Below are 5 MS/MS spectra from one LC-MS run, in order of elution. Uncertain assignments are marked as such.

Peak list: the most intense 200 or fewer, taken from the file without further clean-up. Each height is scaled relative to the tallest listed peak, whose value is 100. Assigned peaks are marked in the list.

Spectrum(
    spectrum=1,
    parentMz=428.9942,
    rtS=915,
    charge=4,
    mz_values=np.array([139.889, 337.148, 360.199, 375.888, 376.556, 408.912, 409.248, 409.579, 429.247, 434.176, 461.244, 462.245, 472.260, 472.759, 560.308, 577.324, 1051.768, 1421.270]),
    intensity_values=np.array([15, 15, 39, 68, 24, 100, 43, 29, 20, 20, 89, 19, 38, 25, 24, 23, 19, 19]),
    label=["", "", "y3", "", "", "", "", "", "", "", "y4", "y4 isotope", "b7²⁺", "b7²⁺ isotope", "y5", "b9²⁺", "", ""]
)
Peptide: FRREPEKPLVTGQR
Chance of being right: 0.90
Modifications: none; Precursor error: -0.3 ppm; Backbone bonds with an ion: 4 of 13; Protein match: V-type ATP synthase alpha chain (atpA, A0A4P9C5I3); Residues: 209-222; Neutral mass: 1711.948 Da; Residues the ladder does not order: F1-K7, P8-L9, G12-R14

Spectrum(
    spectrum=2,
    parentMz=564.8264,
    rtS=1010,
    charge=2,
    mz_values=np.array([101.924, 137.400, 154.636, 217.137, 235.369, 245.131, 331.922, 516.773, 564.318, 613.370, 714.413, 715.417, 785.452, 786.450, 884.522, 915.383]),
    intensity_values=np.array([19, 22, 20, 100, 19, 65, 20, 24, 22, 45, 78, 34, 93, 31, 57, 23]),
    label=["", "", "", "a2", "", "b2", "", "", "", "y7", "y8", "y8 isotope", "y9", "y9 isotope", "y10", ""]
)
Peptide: MLVATGGPGVVK
Chance of being right: 0.90
Modifications: none; Precursor error: +0.9 ppm; Backbone bonds with an ion: 4 of 11; Protein match: Aldehyde dehydrogenase EutE (CPZ25_010665, A0A4P9CFU1); Residues: 217-228; Neutral mass: 1127.638 Da; Residues the ladder does not order: M1-L2, G6-K12

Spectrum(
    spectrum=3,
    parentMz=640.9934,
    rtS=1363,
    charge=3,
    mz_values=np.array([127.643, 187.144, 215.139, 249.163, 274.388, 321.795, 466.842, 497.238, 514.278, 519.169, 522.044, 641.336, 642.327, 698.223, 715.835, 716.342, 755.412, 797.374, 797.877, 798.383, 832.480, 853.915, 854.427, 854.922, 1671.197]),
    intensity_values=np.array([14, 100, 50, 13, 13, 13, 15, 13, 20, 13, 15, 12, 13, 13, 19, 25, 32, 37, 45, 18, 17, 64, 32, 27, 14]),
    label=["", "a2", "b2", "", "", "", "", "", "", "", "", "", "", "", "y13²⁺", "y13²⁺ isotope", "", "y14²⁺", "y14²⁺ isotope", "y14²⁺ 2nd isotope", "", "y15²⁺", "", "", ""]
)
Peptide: TILYGNGDQEGIDRLEK
Chance of being right: 0.60
Neutral mass: 1919.958 Da

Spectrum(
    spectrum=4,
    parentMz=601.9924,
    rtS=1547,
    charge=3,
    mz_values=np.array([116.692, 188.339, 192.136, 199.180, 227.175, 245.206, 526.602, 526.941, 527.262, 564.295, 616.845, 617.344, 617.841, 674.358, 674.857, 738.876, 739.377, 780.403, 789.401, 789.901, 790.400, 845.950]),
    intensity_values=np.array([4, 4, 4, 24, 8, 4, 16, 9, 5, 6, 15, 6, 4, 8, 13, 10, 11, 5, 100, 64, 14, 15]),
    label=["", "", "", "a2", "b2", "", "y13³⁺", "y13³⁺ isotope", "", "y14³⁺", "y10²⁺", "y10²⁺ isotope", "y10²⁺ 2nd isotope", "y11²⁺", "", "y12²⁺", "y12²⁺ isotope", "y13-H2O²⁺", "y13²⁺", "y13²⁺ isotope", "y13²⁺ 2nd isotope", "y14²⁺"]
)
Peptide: IITEDTKEAMREVLR
Chance of being right: 0.90
Modifications: none; Precursor error: -0.4 ppm; Backbone bonds with an ion: 5 of 14; Protein match: Ketol-acid reductoisomerase (NADP(+)) (ilvC, A0A4P9C686); Residues: 266-280; Neutral mass: 1802.955 Da; Residues the ladder does not order: T6-R15

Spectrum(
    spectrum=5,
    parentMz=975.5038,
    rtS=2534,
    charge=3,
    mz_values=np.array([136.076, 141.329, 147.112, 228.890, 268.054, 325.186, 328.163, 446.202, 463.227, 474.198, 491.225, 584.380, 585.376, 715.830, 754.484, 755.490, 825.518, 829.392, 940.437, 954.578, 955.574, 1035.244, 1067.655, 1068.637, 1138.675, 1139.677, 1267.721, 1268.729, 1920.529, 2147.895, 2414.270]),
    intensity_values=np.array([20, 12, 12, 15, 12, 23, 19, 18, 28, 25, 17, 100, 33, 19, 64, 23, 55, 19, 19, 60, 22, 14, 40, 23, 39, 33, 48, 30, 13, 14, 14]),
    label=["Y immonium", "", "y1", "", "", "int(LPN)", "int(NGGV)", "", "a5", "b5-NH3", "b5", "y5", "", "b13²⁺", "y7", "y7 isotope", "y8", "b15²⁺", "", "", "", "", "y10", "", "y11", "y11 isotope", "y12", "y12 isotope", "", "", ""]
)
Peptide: YNGGVPKDELNNENLEALEAGLPNLLK
Chance of being right: 0.90
Modifications: none; Precursor error: -1.1 ppm; Backbone bonds with an ion: 9 of 26; Protein match: Formate--tetrahydrofolate ligase (fhs, A0A4P9C900); Residues: 338-364; Neutral mass: 2923.490 Da; Residues the ladder does not order: Y1-V5, P6-E13, N14-L15, L18-E19, G21-L22, P23-L26

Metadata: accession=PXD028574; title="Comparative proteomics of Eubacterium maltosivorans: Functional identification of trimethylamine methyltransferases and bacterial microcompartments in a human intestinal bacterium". The sample comes from Eubacterium maltosivorans. Recorded for this sample: material: cells; medium: basal medium with 2.5 g/L peptone and 2.5 g/L yeast extract; treatment: betaine; dose: 20 mM; time: late exponential phase. Digest: trypsin. How were the spectra acquired? On Orbitrap Exploris 480, using HCD.